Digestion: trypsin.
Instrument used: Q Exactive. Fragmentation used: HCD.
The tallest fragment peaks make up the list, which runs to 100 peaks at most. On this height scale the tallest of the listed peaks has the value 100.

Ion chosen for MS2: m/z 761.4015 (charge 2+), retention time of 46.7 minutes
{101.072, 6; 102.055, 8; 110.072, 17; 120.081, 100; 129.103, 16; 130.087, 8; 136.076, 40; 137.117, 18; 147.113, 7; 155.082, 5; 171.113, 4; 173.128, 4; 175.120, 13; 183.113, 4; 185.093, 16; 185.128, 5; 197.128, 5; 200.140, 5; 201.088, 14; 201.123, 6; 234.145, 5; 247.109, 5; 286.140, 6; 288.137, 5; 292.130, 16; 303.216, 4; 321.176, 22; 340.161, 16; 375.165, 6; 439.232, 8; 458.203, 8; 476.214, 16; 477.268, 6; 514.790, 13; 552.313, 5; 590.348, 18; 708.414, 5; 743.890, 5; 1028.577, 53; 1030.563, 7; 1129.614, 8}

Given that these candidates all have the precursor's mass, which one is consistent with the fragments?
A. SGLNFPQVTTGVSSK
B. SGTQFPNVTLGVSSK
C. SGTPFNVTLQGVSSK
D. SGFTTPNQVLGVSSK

SGFTTPNQVLGVSSK, option D.

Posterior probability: 0.99
What each peak is: immonium Q (101.072), immonium F (120.081), y1-18 (129.103), y1-17 (130.087), y1 (147.113), internal LG (171.113), y2 (234.145), b3 (292.130), y3 (321.176), internal PNQ (340.161), b4-18 (375.165), internal PNQV (439.232), b5-18 (476.214), y5 (477.268), y10^2 (514.790), internal PNQVL (552.313), y6 (590.348), y10 (1028.577), y11 (1129.614)